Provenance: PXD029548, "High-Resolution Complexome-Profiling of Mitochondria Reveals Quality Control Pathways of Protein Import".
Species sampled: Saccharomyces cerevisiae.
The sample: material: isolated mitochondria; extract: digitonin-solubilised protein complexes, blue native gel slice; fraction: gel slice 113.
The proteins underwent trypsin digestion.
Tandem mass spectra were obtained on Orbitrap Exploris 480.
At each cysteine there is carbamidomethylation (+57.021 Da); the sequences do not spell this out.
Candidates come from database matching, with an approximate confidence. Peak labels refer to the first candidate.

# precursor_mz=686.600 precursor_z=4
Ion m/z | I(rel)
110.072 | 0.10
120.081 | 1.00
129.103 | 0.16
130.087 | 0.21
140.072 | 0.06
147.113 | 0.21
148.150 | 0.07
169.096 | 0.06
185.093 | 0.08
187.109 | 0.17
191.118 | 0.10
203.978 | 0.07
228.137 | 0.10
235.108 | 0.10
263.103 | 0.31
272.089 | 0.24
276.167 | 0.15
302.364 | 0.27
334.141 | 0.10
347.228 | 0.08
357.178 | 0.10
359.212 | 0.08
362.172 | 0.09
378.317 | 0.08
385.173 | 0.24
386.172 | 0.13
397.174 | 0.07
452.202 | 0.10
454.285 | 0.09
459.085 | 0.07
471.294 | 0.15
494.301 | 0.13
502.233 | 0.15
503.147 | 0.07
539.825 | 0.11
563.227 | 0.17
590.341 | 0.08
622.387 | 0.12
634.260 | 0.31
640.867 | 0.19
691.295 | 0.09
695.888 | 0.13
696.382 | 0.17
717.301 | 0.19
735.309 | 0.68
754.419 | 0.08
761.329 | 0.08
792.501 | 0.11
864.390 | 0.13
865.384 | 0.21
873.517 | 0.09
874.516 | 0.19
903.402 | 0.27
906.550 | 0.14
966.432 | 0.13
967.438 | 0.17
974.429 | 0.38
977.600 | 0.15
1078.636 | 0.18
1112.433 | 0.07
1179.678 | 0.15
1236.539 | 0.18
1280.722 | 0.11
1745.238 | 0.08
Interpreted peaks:
y1: 147.113
y3: 347.228
y4: 494.301
y5: 622.387
y7: 792.501
y8: 906.550
y10: 1078.636
y10^2: 539.825
y11: 1179.678
y11^2: 590.341
y12: 1280.722
y12^2: 640.867
y14^2: 754.419
b2: 263.103
b4: 563.227
b5: 634.260
b6: 735.309
b8: 903.402
b8^2: 452.202
b9: 974.429
b11: 1236.539
y1-18: 129.103
y1-17: 130.087
y13-18^2: 695.888
y13-17^2: 696.382
b6-18: 717.301
b18-18^2: 967.438
a2: 235.108
int PA: 169.096
int AFD: 334.141
int FDV: 362.172
int PAAFD: 502.233
immonium H: 110.072
immonium F: 120.081
First choice: DFYHATPAAFDVQTTTANGIKFSLK
ID confidence: near certain, 99%
Other candidates: none close
Intensity explained: 65%; Backbone bonds with an ion: 16 of 24; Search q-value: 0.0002; Protein's organism: Saccharomyces cerevisiae